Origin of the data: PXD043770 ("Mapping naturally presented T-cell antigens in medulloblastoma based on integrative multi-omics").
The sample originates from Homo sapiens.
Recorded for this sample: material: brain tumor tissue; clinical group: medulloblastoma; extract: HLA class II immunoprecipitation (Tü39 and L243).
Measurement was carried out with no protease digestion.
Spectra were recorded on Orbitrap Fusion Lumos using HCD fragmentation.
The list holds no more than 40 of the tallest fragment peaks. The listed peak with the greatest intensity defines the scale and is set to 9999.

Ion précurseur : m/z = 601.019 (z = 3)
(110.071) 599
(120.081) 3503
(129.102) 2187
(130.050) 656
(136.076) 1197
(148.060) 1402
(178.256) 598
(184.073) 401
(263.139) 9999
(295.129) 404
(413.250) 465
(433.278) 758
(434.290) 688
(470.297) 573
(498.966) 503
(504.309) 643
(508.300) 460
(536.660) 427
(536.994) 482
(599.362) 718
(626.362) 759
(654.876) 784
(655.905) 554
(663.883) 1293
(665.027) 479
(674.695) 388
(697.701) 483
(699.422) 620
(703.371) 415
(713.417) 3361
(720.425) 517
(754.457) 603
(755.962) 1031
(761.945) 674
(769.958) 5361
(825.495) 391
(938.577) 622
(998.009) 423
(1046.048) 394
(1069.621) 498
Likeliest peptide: LDRQIKAIMKEVIPF
Confidence: high, 99%
Monoisotopic mass: 1800.0332 Da
Bond coverage: 9 of 14
Protein: Pericentriolar material 1 protein (PCM1, Q15154)
Protein positions: 1593-1607
Measured neutral mass: 1800.035 Da
Residues the ladder does not order: L1-I5, P14-F15
Ions assigned:
(110.071) 599 "none"
(120.081) 3503 "Imm-F"
(129.102) 2187 "none"
(130.050) 656 "none"
(136.076) 1197 "none"
(148.060) 1402 "none"
(178.256) 598 "none"
(184.073) 401 "none"
(263.139) 9999 "y2"
(295.129) 404 "none"
(413.250) 465 "b7++"
(433.278) 758 "none"
(434.290) 688 "none"
(470.297) 573 "internal-KEVI"
(498.966) 503 "none"
(504.309) 643 "none"
(508.300) 460 "none"
(536.660) 427 "none"
(536.994) 482 "none"
(599.362) 718 "b10++"
(626.362) 759 "b5"
(654.876) 784 "b11-H2O++"
(655.905) 554 "none"
(663.883) 1293 "b11++"
(665.027) 479 "none"
(674.695) 388 "none"
(697.701) 483 "none"
(699.422) 620 "none"
(703.371) 415 "none"
(713.417) 3361 "b12++"
(720.425) 517 "none"
(754.457) 603 "b6"
(755.962) 1031 "none"
(761.945) 674 "none"
(769.958) 5361 "b13++"
(825.495) 391 "b7"
(938.577) 622 "b8"
(998.009) 423 "none"
(1046.048) 394 "none"
(1069.621) 498 "b9"